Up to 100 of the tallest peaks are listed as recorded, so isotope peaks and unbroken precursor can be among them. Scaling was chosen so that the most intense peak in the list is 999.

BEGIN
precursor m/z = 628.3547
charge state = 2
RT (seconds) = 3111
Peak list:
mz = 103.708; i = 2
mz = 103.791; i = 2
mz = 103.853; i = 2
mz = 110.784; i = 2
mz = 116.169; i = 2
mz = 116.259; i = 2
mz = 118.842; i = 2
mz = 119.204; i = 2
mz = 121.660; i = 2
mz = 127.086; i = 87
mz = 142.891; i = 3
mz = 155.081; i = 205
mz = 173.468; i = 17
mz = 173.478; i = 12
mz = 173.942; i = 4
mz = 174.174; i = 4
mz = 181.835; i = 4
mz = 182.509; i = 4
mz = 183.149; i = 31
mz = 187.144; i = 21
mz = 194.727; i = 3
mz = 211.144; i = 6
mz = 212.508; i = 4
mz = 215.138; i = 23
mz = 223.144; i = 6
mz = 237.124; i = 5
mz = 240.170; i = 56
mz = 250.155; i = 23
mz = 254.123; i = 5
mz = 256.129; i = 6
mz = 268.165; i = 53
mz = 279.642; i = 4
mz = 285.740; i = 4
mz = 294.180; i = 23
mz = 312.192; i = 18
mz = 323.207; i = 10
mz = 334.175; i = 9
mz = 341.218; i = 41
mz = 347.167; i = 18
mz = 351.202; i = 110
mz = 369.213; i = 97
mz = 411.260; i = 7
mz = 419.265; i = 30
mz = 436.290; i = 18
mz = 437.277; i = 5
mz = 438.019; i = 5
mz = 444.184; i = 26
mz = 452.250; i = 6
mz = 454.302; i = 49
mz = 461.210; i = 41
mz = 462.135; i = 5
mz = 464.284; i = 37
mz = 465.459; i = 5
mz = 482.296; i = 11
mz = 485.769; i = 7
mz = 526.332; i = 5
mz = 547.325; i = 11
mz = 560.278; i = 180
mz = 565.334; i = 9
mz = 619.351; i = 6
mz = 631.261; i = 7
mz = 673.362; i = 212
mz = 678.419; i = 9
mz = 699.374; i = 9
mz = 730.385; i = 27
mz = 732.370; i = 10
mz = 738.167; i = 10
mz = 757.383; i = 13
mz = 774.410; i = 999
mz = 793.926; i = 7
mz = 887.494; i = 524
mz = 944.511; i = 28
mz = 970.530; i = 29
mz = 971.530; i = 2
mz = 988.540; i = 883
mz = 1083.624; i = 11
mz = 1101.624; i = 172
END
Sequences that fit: {"GPITITIVNRDG": 0.99}
Mass error: +1.3 ppm; Share of listed intensity explained: 93%; Backbone bonds with an ion: 8 of 11; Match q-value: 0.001; Source protein: CD44 antigen (CD44, P16070); Taxon: Homo sapiens; Neutral mass: 1254.695 Da; Order not shown by the fragments: G1-P2, R10-G12
Peaks accounted for: 127.086 -> a2 | 155.081 -> b2 | 183.149 -> int PI-CO | 187.144 -> int IT-CO | 211.144 -> int PI | 215.138 -> int IT | 240.170 -> a3 | 250.155 -> b3-H2O | 268.165 -> b3 | 294.180 -> int PIT-H2O | 312.192 -> int PIT | 341.218 -> a4 | 347.167 -> y3 | 351.202 -> b4-H2O | 369.213 -> b4 | 444.184 -> y4-NH3 | 454.302 -> a5 | 461.210 -> y4 | 464.284 -> b5-H2O | 482.296 -> b5 | 485.769 -> y9-H2O++ | 560.278 -> y5 | 565.334 -> b6-H2O | 619.351 -> parent-H2O++ | 673.362 -> y6 | 678.419 -> b7-H2O | 757.383 -> y7-NH3 | 774.410 -> y7 | 887.494 -> y8 | 970.530 -> y9-H2O | 971.530 -> y9-H2O 13C | 988.540 -> y9 | 1083.624 -> y10-H2O | 1101.624 -> y10

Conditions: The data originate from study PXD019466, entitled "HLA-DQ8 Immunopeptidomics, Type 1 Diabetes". Organism(s): Homo sapiens. Recorded for this sample: material: B lymphoblastoid cells (EBV-transformed), HLA-DQ8 immunopurified peptides; extract: anti-HLA-DQ immunoaffinity, acid elution. The peptides were analyzed without enzymatic digestion. For these measurements the instrument was Orbitrap Fusion.